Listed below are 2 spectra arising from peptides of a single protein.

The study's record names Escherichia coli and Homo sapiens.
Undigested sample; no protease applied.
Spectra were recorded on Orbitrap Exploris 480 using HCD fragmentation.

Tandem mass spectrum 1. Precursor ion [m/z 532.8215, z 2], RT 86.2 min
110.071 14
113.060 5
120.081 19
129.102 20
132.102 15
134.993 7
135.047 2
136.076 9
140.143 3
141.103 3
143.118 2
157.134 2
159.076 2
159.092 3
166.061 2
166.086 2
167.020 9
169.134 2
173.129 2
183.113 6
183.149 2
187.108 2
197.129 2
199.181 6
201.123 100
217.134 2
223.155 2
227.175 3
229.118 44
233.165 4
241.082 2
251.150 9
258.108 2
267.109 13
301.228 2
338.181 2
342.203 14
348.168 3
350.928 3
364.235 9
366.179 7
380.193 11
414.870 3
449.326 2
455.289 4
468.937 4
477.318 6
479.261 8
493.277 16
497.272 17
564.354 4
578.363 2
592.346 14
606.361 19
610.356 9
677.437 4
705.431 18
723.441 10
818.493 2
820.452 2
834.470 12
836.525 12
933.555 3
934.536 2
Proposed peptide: DLLLIHEVL (confidence 99%)
Interpreted peaks: 132.102 y1, 497.272 y4, 610.356 y5, 723.441 y6, 836.525 y7, 229.118 b2, 342.203 b3, 455.289 b4, 705.431 b6, 834.470 b7, 479.261 y4-H2O, 592.346 y5-H2O, 201.123 a2, 677.437 a6, 199.181 LL-CO internal, 223.155 IH-CO internal, 227.175 LL internal, 251.150 IH internal, 267.109 HE internal, 348.168 HEV-H2O internal, 364.235 LIH internal, 366.179 HEV internal, 380.193 IHE internal, 477.318 LLIH internal, 493.277 LIHE internal, 110.071 imm(H)

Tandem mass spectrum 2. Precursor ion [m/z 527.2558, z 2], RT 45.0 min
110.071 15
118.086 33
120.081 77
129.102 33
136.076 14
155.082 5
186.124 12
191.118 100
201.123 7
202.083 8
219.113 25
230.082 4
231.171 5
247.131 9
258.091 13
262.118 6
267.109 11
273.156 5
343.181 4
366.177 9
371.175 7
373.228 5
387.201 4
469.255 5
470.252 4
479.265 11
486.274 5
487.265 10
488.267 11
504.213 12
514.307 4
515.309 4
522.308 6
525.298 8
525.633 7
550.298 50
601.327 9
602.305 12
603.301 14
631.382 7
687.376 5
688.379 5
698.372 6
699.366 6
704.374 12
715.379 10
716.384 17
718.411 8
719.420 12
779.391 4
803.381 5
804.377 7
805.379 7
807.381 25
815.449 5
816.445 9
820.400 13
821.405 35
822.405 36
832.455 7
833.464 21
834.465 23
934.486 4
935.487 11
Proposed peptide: HEVLAPGCLD (confidence 99%)
Interpreted peaks: 247.131 y2, 504.213 y5, 267.109 b2, 366.177 b3, 479.265 b4, 550.298 b5, 704.374 b7, 807.381 b8, 779.391 a8, 110.071 imm(H)

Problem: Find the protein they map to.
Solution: Glutathione S-transferase P (GSTP1, P09211, Homo sapiens).

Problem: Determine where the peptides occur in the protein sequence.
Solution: DLLLIHEVL (158-166), HEVLAPGCLD (163-172).

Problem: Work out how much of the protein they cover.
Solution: Coverage = 15/210 residues = 7%.